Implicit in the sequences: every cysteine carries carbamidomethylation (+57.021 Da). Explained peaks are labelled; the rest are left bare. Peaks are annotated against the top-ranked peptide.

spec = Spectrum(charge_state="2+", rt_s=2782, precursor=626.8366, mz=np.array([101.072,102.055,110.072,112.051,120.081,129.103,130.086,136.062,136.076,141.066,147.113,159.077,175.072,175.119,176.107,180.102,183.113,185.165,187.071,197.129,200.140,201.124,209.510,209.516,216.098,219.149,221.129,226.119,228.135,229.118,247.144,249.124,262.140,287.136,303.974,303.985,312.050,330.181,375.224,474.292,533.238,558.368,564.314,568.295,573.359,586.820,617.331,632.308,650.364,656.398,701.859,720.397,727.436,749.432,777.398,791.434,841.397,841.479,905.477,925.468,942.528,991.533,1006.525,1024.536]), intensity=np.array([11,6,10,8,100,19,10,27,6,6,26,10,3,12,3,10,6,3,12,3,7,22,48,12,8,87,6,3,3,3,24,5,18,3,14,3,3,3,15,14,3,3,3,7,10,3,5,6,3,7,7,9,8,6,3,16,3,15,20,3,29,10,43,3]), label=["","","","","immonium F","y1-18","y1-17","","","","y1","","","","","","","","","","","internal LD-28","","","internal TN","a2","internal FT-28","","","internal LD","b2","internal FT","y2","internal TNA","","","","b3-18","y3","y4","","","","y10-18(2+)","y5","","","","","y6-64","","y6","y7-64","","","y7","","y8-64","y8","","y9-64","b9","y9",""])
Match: VFTNAM[Oxidation]VVLDK, near certain
Molecular formula: C56H93N13O17S
Calculated mass: 1251.6533 Da
Share of listed intensity explained: 66%
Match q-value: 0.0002
Protein match: Ras-specific guanine nucleotide-releasing factor 1 (Rasgrf1, P27671)
Protein positions: 671-681
Protein's organism: Mus musculus
Neutral mass: 1251.659 Da
Order not shown by the fragments: V1-F2

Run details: Sampled organism(s): Mus musculus. Experimental condition: material: brain hemisphere dissociated cells; genotype: wild type (R6/2 littermate); treatment: not cross-linked; extract: oligo(dT) pull-down of RNA-bound peptides; method: Q Exactive HF, C18 nanoLC, DDA. Peptides were produced with trypsin as the protease. For these spectra the fragmentation method was HCD.